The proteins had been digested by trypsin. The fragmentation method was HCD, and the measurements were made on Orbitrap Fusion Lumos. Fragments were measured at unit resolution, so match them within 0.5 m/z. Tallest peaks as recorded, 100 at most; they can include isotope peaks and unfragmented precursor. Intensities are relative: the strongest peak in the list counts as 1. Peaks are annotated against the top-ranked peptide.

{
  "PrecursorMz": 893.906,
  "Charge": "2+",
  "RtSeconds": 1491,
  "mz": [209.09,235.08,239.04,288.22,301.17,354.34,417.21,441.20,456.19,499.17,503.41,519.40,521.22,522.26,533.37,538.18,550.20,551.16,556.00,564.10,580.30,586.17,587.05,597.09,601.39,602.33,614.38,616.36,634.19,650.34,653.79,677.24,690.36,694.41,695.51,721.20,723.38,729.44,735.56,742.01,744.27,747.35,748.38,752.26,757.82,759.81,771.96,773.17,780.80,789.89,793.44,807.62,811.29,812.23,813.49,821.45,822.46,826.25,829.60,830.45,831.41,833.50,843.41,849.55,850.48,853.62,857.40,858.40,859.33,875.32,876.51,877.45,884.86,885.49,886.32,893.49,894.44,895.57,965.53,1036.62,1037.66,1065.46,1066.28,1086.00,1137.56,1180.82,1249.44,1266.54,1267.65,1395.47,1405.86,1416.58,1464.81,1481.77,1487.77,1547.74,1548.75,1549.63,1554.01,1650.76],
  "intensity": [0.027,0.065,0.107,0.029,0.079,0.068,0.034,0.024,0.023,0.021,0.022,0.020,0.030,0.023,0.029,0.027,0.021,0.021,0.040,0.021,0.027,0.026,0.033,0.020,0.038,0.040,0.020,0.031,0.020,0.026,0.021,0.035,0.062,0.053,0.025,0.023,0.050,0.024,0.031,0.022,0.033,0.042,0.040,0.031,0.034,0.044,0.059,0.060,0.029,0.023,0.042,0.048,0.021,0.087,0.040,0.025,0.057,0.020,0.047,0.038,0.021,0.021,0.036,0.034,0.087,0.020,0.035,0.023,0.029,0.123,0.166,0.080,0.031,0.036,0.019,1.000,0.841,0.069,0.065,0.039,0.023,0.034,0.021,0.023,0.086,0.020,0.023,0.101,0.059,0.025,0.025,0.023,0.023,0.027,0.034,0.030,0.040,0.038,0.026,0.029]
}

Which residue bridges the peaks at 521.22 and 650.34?
Observed 129.12, residue mass 129.04, matched to glutamate (E).

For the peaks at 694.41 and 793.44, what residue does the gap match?
Observed difference: 99.03. Matching residue: valine (V). Residue mass: 99.07.

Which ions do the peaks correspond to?
y7-H2O+ or b9-NH3+ (876.51) | b9-H2O+ (875.32) | y11+ (1266.54) | y10+ (1137.56) | y8+ (965.53) | b2+ (235.08) | y11+ isotope (1267.65) | b8+ (822.46) | y5+ (694.41) | a7+ (723.38) | y6+ (793.44) | y9+ (1036.62) | y3+ (417.21) | parent-H2O++ (884.86) | b5+ (521.22) | b3-H2O+ (288.22) | y13+ (1481.77) | y4+ (580.30) | b6+ (650.34) | y5+ isotope (695.51) | y9+ isotope (1037.66)

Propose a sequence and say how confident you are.
#1 M[Oxidation]SASQETAATVNYNQR	near certain

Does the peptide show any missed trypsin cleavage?
There are none.